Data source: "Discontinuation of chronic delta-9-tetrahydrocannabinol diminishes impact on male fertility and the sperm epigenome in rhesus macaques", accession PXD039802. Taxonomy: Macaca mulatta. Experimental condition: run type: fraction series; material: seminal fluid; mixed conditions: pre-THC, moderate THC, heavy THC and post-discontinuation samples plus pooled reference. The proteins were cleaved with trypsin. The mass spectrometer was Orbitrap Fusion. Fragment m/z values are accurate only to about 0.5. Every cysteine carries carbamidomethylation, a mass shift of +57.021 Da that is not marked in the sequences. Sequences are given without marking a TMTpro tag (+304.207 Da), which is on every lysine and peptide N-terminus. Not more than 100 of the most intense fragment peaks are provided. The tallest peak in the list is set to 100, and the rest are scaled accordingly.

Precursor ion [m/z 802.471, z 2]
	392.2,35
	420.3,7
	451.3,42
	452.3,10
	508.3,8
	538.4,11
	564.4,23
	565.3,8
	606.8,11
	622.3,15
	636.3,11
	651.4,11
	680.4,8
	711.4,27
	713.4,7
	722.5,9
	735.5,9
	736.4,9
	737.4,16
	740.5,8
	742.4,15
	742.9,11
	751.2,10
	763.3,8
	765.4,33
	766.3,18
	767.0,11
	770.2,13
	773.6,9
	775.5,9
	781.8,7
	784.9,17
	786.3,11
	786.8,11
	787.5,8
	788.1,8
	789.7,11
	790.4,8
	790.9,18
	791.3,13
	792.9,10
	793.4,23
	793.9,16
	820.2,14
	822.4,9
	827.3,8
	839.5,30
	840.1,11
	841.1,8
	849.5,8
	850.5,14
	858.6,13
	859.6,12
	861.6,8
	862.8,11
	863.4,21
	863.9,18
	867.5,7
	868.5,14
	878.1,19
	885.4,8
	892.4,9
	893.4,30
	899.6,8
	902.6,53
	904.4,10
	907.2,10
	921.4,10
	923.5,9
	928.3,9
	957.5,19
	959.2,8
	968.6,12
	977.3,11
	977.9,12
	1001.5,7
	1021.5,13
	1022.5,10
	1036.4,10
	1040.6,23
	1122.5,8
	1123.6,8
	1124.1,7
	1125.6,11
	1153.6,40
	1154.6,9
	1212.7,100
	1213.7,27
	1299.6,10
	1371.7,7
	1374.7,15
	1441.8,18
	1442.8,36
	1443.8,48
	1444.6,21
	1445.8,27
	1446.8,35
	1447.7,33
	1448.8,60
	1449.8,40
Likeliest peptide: SPFEQFLK
Probability correct: 99%
Calculated monoisotopic mass: 1602.9267 Da
Observed mass: 1602.927 Da
Residues whose order the peaks leave open: P2-F3
Fragment ions:
1212.7  y7
451.3  y1
1153.6  b7
392.2  b1
765.4  b4
839.5  y4
893.4  b5
711.4  y3
1213.7  y7+i
793.4  p-H2O(2+)
564.4  y2
1040.6  b6
766.3  b4+i
968.6  y5
606.8  y7(2+)
636.3  b3
452.3  y1+i
1154.6  b7+i
565.3  y2+i
420.3  y4(2+)